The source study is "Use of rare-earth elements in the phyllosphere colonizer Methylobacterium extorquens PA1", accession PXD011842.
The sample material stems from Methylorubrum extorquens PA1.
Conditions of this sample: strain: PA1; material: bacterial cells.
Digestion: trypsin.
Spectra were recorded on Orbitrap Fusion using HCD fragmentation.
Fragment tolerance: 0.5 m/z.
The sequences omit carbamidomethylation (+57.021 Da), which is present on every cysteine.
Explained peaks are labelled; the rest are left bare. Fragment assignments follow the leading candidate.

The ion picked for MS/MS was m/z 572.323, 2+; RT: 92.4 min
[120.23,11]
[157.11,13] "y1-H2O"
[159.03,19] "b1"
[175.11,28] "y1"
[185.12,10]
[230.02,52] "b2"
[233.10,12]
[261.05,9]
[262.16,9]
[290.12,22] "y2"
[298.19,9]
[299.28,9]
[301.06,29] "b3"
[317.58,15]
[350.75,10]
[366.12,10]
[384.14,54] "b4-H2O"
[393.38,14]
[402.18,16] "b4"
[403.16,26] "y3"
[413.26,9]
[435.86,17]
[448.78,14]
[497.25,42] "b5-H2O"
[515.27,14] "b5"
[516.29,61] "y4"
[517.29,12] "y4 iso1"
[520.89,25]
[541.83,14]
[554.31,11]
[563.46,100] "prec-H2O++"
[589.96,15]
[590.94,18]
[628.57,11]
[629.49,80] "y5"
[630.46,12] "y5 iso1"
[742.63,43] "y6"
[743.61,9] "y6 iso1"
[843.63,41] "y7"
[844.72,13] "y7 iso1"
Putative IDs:
1. (carb)-DAATLIILDR (90%)
Modifications: carbamylation on the N-terminus
Theoretical neutral mass: 1142.6295 Da
Explained intensity: 73%